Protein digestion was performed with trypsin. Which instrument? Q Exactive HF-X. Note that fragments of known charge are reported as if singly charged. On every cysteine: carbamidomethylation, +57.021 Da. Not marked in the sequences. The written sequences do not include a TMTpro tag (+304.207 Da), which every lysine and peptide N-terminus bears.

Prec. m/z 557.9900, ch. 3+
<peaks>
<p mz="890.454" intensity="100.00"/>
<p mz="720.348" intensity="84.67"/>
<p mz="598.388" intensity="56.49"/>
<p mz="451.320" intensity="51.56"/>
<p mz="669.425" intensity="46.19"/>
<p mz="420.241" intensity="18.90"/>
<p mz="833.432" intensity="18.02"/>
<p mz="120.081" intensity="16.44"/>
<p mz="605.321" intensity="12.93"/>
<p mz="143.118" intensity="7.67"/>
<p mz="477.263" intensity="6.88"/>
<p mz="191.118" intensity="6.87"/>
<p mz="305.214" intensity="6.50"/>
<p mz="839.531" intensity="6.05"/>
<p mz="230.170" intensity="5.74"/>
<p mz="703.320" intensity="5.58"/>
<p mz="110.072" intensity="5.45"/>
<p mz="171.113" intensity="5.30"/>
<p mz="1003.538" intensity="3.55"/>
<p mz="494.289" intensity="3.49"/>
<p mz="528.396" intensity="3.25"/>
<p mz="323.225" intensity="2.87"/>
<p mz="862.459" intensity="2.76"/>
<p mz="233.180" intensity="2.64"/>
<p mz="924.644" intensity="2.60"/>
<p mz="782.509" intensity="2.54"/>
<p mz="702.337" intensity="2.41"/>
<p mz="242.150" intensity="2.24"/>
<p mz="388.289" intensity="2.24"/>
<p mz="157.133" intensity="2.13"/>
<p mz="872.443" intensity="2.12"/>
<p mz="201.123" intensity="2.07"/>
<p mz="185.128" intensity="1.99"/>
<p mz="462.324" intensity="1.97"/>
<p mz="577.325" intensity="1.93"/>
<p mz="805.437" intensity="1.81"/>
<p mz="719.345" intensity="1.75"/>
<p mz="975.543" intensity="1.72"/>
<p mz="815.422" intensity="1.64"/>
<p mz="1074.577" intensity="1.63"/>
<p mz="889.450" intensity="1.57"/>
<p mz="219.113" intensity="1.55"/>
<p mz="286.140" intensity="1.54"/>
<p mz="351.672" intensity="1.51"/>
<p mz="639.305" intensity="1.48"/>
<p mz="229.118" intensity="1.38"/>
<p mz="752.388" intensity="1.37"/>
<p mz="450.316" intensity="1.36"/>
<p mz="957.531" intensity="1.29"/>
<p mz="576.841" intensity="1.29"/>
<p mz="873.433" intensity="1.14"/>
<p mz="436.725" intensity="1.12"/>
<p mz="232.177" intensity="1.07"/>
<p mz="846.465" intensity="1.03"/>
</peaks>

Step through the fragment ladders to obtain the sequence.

The precursor sits at m/z 557.9900 with charge 3+, so the neutral mass is 1670.948 Da.

y series, read from the C-terminus, starting from water plus a proton (19.018):
y1 451.320: +432.302 = K(+304.21)
y2 598.388: +147.068 = F
y3 669.425: +71.037 = A
y4 782.509: +113.084 = L/I
y5 839.531: +57.022 = G
Subtracting the last y ion from MH+: 832.42 = a gap of unknown composition

Beginning at a proton (1.007), read the b ions from the N-terminus:
b1 420.241: +419.234 = perhaps D, after taking off the terminal +304.21
b2 477.263: +57.022 = G
b3 605.321: +128.058 = Q
b4 720.348: +115.027 = D
b5 833.432: +113.084 = L/I
b6 890.454: +57.022 = G
b7 1003.538: +113.084 = L/I
b8 1074.577: +71.039 = A
Last b ion to MH+ minus water: 579.37 = a gap (could be F + K(+304.21), in either order)

These singly charged ions give only part of the sequence: [419.234 Da]GQDLGLAFK. L stands for leucine or isoleucine, which have the same mass.

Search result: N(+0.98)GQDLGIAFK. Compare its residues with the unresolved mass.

419.234: (+304.21)-N(+0.98), 419.234 by calculation
The peptide's calculated mass is 1670.949 Da.

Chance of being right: 0.99
Labelled peaks:
120.081,F immonium
143.118,int(LG-CO)
157.133,int(IA-CO)
171.113,int(LG)
185.128,int(IA)
191.118,int(AF-CO)
201.123,int(DL-CO)
219.113,int(AF)
229.118,int(DL)
242.150,int(GIA)
286.140,int(DLG)
305.214,whole tag
420.241,b1
451.320,y1
477.263,b2
577.325,a3
598.388,y2
605.321,b3
669.425,y3
702.337,b4-H2O
703.320,b4-NH3
720.348,b4
782.509,y4
805.437,a5
815.422,b5-H2O
833.432,b5
839.531,y5
862.459,a6
872.443,b6-H2O
873.433,b6-NH3
890.454,b6
975.543,a7
1003.538,b7
1074.577,b8